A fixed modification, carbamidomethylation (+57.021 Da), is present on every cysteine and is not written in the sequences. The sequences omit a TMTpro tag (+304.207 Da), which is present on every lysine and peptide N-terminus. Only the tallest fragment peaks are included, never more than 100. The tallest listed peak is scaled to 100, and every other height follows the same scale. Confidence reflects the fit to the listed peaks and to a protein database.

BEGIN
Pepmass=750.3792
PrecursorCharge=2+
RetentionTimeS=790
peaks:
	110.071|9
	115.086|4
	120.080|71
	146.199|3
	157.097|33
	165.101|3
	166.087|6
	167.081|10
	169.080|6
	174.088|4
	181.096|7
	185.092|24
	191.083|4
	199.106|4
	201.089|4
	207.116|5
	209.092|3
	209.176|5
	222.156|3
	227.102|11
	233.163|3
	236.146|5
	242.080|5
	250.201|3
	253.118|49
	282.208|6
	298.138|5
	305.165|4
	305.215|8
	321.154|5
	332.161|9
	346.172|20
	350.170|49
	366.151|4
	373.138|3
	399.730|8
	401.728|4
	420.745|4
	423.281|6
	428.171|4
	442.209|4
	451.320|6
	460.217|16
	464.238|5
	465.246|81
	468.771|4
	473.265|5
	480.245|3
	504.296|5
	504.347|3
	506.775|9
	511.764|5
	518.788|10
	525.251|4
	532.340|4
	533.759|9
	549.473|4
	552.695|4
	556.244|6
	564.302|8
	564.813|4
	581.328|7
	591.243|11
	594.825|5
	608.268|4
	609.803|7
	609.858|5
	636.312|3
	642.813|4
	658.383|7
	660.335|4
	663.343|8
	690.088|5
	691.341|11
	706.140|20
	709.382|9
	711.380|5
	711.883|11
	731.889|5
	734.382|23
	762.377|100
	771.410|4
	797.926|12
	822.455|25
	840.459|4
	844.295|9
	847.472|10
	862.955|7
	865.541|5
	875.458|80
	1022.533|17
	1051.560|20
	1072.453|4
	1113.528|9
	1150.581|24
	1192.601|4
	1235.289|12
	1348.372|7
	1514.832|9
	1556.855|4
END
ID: CPEALFQPSF
ID confidence: likely, 80%
Also possible: CPEAIFQPSF, long shot, 20%
The sequence fits with Ile and with Leu.
Fragment matches (top candidate): b4 = 762.377, b1 = 465.246, b5 = 875.458, F immonium = 120.080, y3 = 350.170, y2 = 253.118, int(PS-CO) = 157.097, b7 = 1150.581, int(PS) = 185.092, a4 = 734.382, b6 = 1022.533, y4-H2O = 460.217, b3 = 691.341, int(PE) = 227.102, int(PS-H2O) = 167.081, y3-H2O = 332.161, intact tag = 305.215, a3 = 663.343, y1 = 166.087, int(PEA) = 298.138, y5-NH3 = 608.268, int(EA) = 201.089, int(PE-CO) = 199.106, int(PE-H2O) = 209.092

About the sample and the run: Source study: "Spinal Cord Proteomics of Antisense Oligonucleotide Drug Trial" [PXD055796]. Source species: Homo sapiens. Experimental condition: run type: fraction series; material: spinal cord tissue; extract: high-pH reversed-phase peptide fraction; fraction: 87. Proteins were proteolysed with trypsin. Fragment spectra were generated by HCD and measured on Orbitrap Astral.